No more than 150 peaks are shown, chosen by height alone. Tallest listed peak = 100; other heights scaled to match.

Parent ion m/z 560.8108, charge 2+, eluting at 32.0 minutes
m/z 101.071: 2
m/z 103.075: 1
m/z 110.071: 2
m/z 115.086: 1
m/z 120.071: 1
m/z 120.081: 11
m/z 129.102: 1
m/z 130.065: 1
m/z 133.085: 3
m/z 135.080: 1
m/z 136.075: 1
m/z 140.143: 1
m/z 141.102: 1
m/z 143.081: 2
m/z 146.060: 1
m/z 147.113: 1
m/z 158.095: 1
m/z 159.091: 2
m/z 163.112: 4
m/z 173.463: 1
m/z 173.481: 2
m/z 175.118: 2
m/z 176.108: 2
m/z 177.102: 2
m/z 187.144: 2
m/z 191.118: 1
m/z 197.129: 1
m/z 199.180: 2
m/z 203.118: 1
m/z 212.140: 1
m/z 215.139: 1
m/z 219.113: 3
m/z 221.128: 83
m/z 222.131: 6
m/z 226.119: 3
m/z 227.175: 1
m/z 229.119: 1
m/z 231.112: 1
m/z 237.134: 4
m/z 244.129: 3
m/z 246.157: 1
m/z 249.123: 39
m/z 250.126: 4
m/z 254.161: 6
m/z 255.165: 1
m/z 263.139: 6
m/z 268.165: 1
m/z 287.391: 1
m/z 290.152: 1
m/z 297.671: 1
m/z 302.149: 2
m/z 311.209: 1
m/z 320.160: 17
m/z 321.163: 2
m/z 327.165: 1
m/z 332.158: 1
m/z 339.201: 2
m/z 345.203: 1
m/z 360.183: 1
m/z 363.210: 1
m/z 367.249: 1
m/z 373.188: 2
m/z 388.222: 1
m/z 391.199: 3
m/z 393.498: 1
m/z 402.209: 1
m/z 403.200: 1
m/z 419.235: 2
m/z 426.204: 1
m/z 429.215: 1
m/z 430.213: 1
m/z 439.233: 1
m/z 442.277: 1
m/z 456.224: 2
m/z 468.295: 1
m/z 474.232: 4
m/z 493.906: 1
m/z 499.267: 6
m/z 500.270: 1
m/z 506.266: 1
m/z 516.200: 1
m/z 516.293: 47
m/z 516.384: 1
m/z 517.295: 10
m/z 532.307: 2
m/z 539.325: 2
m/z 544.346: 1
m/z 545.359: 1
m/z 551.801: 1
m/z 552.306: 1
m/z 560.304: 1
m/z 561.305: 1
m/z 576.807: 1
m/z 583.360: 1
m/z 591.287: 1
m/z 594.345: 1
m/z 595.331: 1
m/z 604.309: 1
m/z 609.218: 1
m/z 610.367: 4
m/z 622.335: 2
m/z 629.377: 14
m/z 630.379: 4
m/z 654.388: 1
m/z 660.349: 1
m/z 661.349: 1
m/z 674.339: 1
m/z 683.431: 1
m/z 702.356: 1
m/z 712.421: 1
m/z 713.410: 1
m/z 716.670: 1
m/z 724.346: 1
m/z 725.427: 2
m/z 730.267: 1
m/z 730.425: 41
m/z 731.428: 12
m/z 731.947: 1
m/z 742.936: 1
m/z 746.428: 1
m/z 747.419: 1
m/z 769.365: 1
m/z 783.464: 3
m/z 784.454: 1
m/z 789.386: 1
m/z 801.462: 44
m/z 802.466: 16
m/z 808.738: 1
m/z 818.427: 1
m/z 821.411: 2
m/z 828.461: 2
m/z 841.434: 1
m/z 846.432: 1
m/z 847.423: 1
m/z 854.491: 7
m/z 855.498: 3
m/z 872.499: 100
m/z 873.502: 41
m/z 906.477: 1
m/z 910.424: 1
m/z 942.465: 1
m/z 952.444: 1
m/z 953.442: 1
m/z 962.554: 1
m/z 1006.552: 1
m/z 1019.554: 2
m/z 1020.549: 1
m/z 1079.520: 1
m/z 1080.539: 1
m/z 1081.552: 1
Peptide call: TFAATIPRPF
ID confidence: confident
Runners-up: n/a
Modified residues: none
Chemical formula: C54H81N13O13
Theoretical neutral mass: 1119.6077 Da
Share of listed intensity explained: 81%
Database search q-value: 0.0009
From protein: Phenylalanine-4-hydroxylase (Pah, P16331)
Location: 401-410
Cleavage: one end was not made by the enzyme
Interpreted peaks:
115.086	int AA-CO
120.081	imm. F
143.081	int AA
187.144	int TI-CO
191.118	int FA-CO
197.129	int TI-H2O
215.139	int TI
219.113	int FA
221.128	a2
222.131	a2+i
226.119	int AAT-H2O
231.112	b2-H2O
244.129	int AAT
249.123	b2
250.126	b2+i
254.161	int PR
255.165	int PR+i
263.139	y2
290.152	int FAA
302.149	b3-H2O
320.160	b3
321.163	b3+i
373.188	b4-H2O
391.199	b4
402.209	y3-NH3
419.235	y3
468.295	int TIPR
474.232	b5-H2O
499.267	y4-NH3
500.270	y4-NH3+i
516.293	y4
517.295	y4+i
551.801	precursor-H2O^2
552.306	precursor-H2O^2+i
629.377	y5
630.379	y5+i
730.425	y6
731.428	y6+i
801.462	y7
802.466	y7+i
854.491	y8-H2O
855.498	y8-H2O+i
872.499	y8
873.502	y8+i

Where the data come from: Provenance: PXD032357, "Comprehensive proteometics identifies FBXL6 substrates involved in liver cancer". The sample is from Mus musculus. Sample conditions: material: liver tissue; health: tumour-adjacent tissue. Cleaved with trypsin. Mass spectrometer: Orbitrap Fusion. Fragmentation method: HCD.